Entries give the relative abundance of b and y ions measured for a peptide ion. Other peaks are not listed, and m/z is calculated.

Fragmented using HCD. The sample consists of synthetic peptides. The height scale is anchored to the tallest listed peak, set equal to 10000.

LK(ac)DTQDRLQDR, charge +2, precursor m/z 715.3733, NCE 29
175.119   5498 <y1>
284.197   2300 <b2>
290.146   200 <y2>
344.198   1899 <y5++>
399.224   800 <b3>
418.204   400 <y3>
516.265   10000 <y8++>
531.289   800 <y4>
573.779   1801 <y9++>
628.330   200 <b5>
658.831   700 <y10++>
687.390   2200 <y5>
743.357   1400 <b6>
899.458   500 <b7>
1012.542   200 <b8>
1140.601   300 <b9>
1255.628   5200 <b10>

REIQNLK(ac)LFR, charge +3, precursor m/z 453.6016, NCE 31
175.119   2300 <y1>
218.139   200 <y3++>
264.150   500 <b4++>
286.151   1200 <b2>
303.192   500 <y4++>
321.172   300 <b5++>
322.187   3701 <y2>
359.734   500 <y5++>
377.714   100 <b6++>
399.235   3301 <b3>
435.271   10000 <y3>
527.294   3799 <b4>
605.377   9800 <y4>
641.337   6899 <b5>
718.461   1700 <y5>
754.421   4299 <b6>
832.504   1100 <y6>
924.526   300 <b7>

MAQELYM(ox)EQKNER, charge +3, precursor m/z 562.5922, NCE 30
175.119   1801 <y1>
203.085   4199 <b2>
304.162   800 <y2>
331.143   1801 <b3>
418.204   2200 <y3>
460.186   900 <b4>
475.722   3000 <y7++>
546.299   1600 <y4>
557.253   7798 <y8++>
613.795   7798 <y9++>
674.358   2000 <y5>
678.317   9502 <y10++>
742.346   6602 <y11++>
777.865   10000 <y12++>
803.401   2800 <y6>
950.436   2000 <y7>
1113.499   1700 <y8>
1226.583   800 <y9>

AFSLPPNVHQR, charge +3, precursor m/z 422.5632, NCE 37
175.119   3999 <y1>
219.113   2200 <b2>
303.178   1100 <y2>
306.145   900 <b3>
375.704   6201 <y6++>
424.230   5000 <y7++>
440.236   3000 <y3>
539.305   2400 <y4>
653.348   3999 <y5>
750.401   10000 <y6>
847.453   2700 <y7>

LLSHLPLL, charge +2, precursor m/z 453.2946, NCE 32
132.102   6699 <y1>
227.175   2200 <b2>
245.186   1200 <y2>
282.679   500 <b5++>
331.205   400 <b6++>
342.239   2000 <y3>
451.266   9502 <b4>
455.323   700 <y4>
564.350   10000 <b5>
661.403   3601 <b6>
679.414   1500 <y6>
774.487   1400 <b7>
792.498   600 <y7>

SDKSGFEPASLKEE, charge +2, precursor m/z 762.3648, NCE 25
148.060   200 <y1>
203.066   200 <b2>
277.103   1200 <y2>
331.161   1899 <b3>
405.198   3899 <y3>
418.193   2300 <b4>
460.211   100 <b9++>
475.215   900 <b5>
503.727   200 <b10++>
518.282   1100 <y4>
605.314   1600 <y5>
622.283   2300 <b6>
624.317   1200 <b12++>
661.335   6802 <y12++>
676.351   300 <y6>
688.838   9302 <b13++>
718.849   500 <y13++>
751.326   7300 <b7>
773.404   10000 <y7>
848.378   300 <b8>
902.447   2000 <y8>
919.416   1300 <b9>
1006.448   1100 <b10>
1049.515   800 <y9>
1106.536   2600 <y10>
1119.532   3201 <b11>
1193.568   3999 <y11>
1247.627   1300 <b12>

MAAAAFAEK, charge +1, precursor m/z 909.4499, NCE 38
147.113   2200 <y1>
203.085   4600 <b2>
274.122   10000 <b3>
276.155   1899 <y2>
345.159   5000 <b4>
347.193   3000 <y3>
416.196   1700 <b5>
494.261   2000 <y4>
563.265   700 <b6>
565.298   900 <y5>
636.335   300 <y6>
707.372   300 <y7>